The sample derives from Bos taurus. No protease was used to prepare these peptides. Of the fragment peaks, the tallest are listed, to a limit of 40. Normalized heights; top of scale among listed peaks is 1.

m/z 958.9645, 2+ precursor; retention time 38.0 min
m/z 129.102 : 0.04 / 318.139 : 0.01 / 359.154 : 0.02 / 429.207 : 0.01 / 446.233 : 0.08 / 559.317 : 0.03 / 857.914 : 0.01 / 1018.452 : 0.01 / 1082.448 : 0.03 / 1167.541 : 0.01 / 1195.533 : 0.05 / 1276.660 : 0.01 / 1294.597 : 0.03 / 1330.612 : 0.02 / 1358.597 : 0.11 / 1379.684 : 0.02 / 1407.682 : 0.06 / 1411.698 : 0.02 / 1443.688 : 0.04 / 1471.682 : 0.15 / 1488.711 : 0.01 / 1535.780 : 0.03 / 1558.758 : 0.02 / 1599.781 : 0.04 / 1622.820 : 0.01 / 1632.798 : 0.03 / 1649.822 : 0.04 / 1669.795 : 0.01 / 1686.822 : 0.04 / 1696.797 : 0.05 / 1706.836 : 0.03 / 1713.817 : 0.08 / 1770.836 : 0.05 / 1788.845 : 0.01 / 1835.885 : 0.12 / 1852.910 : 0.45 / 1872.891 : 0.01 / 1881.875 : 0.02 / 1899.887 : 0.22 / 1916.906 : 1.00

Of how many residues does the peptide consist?
16 residues.

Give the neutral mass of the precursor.
Result 1915.914 Da; calc: (m/z − 1.00728) × 2.

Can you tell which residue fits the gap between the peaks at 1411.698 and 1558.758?
Gap 147.060: phenylalanine (F), residue mass 147.068.

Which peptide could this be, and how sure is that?
TEQFASM(ox)RDLYIKNGQ (high, 99%)

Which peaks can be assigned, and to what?
y3 318.14
y4 446.23
y5 559.32
y12 1411.70
y13 1558.76
y14 1686.82
b3 359.15
b9 1082.45
b10 1195.53
b11 1358.60
b12 1471.68
b13 1599.78
b14 1713.82
b15 1770.84
y4-NH3 429.21
y11-CH4SO 1276.66
y14-CH4SO 1622.82
y14-NH3 1669.80
b9-CH4SO 1018.45
b11-CH4SO 1294.60
b12-CH4SO 1407.68
b13-CH4SO 1535.78
b14-CH4SO 1649.82
b14-NH3 1696.80
b15-CH4SO 1706.84
a10 1167.54
a12 1443.69
parent 1916.91

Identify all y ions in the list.
y3, y4, y5, y12, y13 and y14.